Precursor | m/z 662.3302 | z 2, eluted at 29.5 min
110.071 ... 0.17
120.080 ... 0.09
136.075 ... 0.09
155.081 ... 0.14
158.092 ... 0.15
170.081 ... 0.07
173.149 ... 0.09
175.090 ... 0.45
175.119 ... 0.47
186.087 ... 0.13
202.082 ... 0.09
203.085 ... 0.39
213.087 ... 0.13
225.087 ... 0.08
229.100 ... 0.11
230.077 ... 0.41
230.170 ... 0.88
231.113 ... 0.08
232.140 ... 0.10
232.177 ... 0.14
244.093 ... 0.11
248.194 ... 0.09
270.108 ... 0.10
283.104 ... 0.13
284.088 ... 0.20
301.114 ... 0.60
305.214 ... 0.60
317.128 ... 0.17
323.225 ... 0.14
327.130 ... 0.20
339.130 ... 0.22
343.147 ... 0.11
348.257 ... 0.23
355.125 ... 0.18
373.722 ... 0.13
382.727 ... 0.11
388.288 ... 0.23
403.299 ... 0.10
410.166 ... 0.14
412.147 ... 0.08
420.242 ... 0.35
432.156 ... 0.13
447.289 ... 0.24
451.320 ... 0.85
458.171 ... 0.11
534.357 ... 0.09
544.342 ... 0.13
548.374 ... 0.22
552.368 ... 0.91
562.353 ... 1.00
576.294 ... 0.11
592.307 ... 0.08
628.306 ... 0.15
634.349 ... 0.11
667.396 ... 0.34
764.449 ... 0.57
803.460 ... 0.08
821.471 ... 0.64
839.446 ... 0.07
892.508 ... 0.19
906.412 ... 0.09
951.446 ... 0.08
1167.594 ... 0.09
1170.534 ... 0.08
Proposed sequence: MANDAGPDTK(tmtpro)
Confidence in the match: confident, 99%
PTMs: a TMTpro tag on K10 | Chemical formula: C48[13C]7H91N13[15N]2O20S | Theoretical neutral mass: 1322.6461 Da | Precursor mass error: -0.2 ppm | Backbone bonds with an ion: 8 of 9 | Protein match: ATP-dependent RNA helicase DDX18 (Ddx18, Q8K363) | Residues: 118-127
Labelled peaks: 552.368: y(2) | 451.320: y(1) | 821.471: y(5) | 301.114: internal AND | 305.214: whole tag | 764.449: y(4) | 175.090: a(2) | 203.085: b(2) | 667.396: y(3) | 892.508: y(6) | 317.128: b(3) | 432.156: b(4) | 244.093: internal DAG | 270.108: internal GPD | 534.357: y(2)-18 | 803.460: y(5)-18

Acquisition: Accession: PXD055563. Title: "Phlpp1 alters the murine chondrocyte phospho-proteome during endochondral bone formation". Sample organism: Mus musculus. Sample details: material: chondrocytes; extract: total protein (unenriched); fraction: 08. The protein sample was treated with trypsin for digestion. The spectra were recorded on Orbitrap Fusion Lumos.